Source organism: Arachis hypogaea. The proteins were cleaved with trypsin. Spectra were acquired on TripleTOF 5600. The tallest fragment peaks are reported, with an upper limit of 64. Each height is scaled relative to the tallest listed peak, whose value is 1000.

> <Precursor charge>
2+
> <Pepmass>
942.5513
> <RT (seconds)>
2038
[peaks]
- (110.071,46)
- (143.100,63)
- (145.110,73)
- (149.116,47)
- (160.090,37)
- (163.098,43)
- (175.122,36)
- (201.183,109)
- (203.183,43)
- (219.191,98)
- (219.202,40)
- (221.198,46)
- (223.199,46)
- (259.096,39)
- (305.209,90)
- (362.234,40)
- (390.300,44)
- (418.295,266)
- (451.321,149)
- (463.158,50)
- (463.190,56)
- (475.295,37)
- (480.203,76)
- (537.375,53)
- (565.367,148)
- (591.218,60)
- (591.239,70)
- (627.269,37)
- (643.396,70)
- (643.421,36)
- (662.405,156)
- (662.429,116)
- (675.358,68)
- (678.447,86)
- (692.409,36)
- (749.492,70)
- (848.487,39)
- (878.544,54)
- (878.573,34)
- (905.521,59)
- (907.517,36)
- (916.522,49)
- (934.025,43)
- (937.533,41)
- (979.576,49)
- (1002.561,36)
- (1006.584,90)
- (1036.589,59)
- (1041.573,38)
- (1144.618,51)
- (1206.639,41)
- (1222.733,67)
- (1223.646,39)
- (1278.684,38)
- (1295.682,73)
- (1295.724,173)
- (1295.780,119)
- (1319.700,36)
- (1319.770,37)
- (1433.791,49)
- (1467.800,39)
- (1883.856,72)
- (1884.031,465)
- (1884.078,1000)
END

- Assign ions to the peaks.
  y1 +K[iTRAQ8plex]: 451.32
y3 +PN: 662.41
y4 +W: 848.49
y5 +G: 905.52
y8 +AET: 1206.64
y9 +I: 1319.70
b1 +[iTRAQ8plex]-I: 418.30
b2 +F: 565.37
b3 +I: 678.45
b4 +A: 749.49
b5 +E: 878.54
b6 +T: 979.58
b7 +G: 1036.59
b10 +WPN: 1433.79
a1: 390.30
a2: 537.38
precursor-NH3^2: 934.03
precursor: 1884.08

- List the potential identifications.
  1. [iTRAQ8plex]-IFIAETGWPNK[iTRAQ8plex] [near certain, 99%]

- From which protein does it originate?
  glucan endo-1,3-beta-D-glucosidase (Ahy_B04g073136, A0A444ZPN3), residues 262 to 272; the same sequence is also encoded elsewhere (other genes: 1).